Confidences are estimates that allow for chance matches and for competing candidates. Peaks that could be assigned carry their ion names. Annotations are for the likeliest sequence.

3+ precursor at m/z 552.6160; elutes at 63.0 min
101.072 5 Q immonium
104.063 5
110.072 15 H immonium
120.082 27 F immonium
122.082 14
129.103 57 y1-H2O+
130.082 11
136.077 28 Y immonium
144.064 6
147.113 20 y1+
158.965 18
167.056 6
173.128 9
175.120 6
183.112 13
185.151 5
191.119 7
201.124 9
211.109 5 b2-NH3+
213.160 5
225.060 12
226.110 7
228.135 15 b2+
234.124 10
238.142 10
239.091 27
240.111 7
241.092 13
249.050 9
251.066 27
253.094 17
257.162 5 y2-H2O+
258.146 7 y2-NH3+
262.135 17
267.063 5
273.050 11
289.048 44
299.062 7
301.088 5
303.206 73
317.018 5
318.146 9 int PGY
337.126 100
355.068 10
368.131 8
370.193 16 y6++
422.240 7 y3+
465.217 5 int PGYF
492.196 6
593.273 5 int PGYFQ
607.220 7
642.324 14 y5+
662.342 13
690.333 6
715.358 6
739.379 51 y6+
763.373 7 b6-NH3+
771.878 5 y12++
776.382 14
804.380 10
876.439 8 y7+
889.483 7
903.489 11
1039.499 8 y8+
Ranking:
1. INFNKYHPGYFQK [almost certain, 99%]
Mods: none | Molecular formula: C80H110N20O19 | Calculated monoisotopic mass: 1654.8256 Da | Intensity explained: 34% | Backbone bonds with an ion: 8 of 12 | Neutral mass: 1654.826 Da

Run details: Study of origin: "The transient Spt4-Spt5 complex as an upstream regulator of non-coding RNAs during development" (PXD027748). The analysed material came from Paramecium tetraurelia. The study examines the role of the Spt4-Spt5 elongation complex in germline non-coding transcription during meiosis in Paramecium tetraurelia. Cells expressing 3xFLAG-tagged Spt4mB or Spt5m, and control cells, were harvested at the start of the sexual cycle, and anti-FLAG pull-downs were analysed by mass spectrometry to identify interacting proteins. Experimental condition: material: whole-cell extract; time: beginning of sexual cycle (meiosis); medium: WGP medium, then starved; extract: anti-FLAG immunoprecipitate. The protease used was trypsin. Acquisition was done on Q Exactive.